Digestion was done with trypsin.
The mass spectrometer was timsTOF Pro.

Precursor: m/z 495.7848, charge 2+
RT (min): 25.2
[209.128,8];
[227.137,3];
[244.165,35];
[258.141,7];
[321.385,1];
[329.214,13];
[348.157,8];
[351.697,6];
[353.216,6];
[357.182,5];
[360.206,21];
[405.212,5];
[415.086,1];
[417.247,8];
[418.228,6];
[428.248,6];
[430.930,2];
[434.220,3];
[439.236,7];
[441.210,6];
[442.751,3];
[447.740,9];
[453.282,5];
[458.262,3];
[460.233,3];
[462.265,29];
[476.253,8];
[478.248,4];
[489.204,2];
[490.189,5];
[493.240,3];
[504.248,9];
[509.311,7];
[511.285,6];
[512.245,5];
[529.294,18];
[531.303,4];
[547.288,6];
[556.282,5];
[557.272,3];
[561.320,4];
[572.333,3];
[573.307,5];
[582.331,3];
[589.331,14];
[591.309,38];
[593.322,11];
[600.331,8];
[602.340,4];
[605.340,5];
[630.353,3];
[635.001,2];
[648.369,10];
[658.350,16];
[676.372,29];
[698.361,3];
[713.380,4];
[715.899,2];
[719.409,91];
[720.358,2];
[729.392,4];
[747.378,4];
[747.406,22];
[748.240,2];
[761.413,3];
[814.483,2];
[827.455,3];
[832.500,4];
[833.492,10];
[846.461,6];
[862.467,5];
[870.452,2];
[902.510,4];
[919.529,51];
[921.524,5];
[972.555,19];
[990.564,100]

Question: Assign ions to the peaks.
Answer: 227.137: y2-NH3, 244.165: y2, 348.157: EFA internal, 351.697: y6-NH3^2+, 360.206: y6^2+, 405.212: KEF internal, 458.262: SLKE internal, 462.265: y4, 476.253: KEFA internal, 511.285: b5-H2O, 529.294: b5, 573.307: y5-H2O, 591.309: y5, 648.369: a6, 658.350: b6-H2O, 676.372: b6, 719.409: y6, 729.392: b7-H2O, 747.406: b7, 814.483: y7-H2O, 832.500: y7, 902.510: y8-NH3, 919.529: y8, 990.564: precursor

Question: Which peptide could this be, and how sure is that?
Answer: ASLKEFAPK
Confidence: near certain